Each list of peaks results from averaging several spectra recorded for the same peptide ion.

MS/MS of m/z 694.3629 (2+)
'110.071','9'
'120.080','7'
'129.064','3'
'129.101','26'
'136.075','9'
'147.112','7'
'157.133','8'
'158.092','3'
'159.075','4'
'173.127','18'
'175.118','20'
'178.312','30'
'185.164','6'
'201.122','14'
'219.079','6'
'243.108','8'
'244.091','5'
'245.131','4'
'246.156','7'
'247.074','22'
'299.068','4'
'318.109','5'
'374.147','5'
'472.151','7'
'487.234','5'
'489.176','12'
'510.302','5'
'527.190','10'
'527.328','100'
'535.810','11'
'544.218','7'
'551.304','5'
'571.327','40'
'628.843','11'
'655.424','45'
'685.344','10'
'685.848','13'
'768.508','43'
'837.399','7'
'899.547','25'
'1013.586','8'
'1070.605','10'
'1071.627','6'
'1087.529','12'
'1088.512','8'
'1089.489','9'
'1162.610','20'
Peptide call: MDAGNMLKPALAR - very strong
Chemical formula: C58H102N18O17S2 | Theoretical neutral mass: 1386.7112 Da | Intensity explained: 64%
Assigned peaks:
m/z 129.064: int. AG
m/z 158.092: y1-17
m/z 175.118: y1
m/z 219.079: a2
m/z 243.108: int. AGN
m/z 244.091: int. DAG
m/z 245.131: int. ML
m/z 246.156: y2
m/z 247.074: b2
m/z 318.109: b3
m/z 374.147: int. AGNM
m/z 472.151: b5-17
m/z 489.176: b5
m/z 510.302: y5-17
m/z 527.328: y5
m/z 535.810: y10(2+)
m/z 571.327: y11(2+)
m/z 628.843: y12(2+)
m/z 655.424: y6
m/z 685.848: precursor-17(2+)
m/z 768.508: y7
m/z 899.547: y8
m/z 1013.586: y9
m/z 1070.605: y10
m/z 1071.627: y10+i

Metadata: Biological source: Escherichia coli. Peptides were fragmented with HCD.